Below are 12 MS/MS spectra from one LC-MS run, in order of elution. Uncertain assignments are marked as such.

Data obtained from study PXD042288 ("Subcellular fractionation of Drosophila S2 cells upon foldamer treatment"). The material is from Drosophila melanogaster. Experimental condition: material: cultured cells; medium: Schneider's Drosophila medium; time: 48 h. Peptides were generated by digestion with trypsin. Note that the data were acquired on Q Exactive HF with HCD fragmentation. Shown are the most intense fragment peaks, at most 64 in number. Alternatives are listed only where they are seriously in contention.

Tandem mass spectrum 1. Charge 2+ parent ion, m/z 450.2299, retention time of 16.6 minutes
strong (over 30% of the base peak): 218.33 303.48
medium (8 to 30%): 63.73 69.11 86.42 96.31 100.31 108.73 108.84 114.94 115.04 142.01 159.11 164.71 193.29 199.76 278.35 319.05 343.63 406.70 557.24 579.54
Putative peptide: no peptide assigned

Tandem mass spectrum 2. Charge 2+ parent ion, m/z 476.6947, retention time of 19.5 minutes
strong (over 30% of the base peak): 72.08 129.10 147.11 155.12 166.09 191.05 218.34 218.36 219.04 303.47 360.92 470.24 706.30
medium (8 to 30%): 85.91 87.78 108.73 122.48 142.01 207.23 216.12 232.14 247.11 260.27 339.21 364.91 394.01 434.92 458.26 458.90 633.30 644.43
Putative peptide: GC[+58.0055]TYGEHK, 80%; or something unlisted, 20%
Fragment ions:
470.24 y4
191.05 a2
219.04 b2
147.11 y1
129.10 y1-H2O
633.30 y5

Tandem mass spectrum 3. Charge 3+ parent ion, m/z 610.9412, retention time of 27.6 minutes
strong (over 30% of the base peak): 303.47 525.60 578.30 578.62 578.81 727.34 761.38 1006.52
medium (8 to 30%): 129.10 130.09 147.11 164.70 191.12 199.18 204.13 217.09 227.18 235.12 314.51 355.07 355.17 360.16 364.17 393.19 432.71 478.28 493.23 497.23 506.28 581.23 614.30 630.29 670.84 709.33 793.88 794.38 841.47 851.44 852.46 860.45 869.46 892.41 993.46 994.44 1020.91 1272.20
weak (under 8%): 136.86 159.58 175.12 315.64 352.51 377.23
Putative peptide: unassigned

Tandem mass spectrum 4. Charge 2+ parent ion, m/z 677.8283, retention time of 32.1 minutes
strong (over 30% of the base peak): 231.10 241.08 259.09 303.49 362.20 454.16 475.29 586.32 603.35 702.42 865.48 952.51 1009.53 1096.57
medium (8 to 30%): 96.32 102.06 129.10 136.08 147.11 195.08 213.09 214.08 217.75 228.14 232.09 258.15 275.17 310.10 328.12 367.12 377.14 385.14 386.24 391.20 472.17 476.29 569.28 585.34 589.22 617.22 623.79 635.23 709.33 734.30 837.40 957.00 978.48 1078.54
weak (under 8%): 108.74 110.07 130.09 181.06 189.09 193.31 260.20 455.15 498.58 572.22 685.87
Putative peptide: unidentified

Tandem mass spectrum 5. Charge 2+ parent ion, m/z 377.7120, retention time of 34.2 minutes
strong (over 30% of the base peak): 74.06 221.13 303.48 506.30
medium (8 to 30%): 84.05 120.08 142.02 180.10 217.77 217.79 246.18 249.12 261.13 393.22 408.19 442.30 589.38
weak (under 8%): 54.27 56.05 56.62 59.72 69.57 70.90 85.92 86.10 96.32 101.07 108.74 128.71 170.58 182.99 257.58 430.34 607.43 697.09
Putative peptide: unidentified

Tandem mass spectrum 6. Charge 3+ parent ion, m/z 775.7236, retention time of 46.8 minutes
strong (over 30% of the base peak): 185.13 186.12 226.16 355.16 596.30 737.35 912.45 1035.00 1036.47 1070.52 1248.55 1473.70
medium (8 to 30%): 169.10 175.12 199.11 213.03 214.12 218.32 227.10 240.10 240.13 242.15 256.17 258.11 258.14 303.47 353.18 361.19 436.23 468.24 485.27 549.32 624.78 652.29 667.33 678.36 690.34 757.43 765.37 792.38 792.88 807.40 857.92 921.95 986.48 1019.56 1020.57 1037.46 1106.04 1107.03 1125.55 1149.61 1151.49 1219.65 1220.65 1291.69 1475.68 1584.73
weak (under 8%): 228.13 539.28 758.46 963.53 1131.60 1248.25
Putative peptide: no confident match

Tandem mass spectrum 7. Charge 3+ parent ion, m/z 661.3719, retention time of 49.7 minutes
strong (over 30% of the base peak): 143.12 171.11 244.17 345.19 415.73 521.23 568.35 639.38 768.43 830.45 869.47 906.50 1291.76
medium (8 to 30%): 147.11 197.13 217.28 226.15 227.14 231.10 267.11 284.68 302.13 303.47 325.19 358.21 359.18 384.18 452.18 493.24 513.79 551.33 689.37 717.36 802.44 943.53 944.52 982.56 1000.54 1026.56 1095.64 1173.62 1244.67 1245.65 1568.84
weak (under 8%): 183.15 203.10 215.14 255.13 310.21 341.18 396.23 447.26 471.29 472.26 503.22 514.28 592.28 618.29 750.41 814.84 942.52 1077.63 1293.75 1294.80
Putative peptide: unassigned

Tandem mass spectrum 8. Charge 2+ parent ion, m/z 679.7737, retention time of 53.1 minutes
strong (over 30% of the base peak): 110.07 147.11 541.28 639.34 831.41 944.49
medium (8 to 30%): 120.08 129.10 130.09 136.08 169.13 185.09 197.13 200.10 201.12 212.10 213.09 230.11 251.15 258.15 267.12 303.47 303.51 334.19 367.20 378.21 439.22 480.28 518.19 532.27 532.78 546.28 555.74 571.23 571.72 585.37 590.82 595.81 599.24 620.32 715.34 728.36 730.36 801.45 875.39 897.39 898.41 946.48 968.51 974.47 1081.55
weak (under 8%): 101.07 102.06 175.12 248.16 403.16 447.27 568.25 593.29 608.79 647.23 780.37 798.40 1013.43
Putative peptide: unidentified

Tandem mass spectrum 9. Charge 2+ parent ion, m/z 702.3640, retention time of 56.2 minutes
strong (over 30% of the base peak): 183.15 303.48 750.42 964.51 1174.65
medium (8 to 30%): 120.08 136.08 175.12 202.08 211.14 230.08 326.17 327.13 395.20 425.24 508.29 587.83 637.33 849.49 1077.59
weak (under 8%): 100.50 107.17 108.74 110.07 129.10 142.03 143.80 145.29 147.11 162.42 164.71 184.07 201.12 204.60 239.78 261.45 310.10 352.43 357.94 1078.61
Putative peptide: unassigned

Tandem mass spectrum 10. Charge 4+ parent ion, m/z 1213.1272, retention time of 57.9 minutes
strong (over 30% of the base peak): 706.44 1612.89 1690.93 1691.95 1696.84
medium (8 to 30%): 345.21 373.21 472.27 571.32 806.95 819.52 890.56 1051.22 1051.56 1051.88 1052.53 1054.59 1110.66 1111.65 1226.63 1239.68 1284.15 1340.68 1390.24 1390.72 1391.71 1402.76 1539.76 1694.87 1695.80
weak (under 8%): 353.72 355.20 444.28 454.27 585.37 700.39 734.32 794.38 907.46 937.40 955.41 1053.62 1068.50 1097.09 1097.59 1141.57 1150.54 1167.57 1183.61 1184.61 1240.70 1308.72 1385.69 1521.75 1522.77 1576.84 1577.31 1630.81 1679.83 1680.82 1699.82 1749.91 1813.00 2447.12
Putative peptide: none found

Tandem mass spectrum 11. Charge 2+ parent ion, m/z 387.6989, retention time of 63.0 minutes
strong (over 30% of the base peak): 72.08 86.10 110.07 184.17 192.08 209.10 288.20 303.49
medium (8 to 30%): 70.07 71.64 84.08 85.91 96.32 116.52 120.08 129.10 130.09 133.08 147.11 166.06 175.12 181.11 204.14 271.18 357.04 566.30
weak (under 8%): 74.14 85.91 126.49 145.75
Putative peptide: not identified

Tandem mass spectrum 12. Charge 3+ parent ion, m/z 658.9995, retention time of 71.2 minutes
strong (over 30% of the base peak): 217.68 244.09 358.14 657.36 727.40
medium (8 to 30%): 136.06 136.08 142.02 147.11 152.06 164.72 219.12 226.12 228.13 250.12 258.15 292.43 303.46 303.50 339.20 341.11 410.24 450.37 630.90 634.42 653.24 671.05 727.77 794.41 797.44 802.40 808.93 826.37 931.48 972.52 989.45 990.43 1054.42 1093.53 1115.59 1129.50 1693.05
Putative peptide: unidentified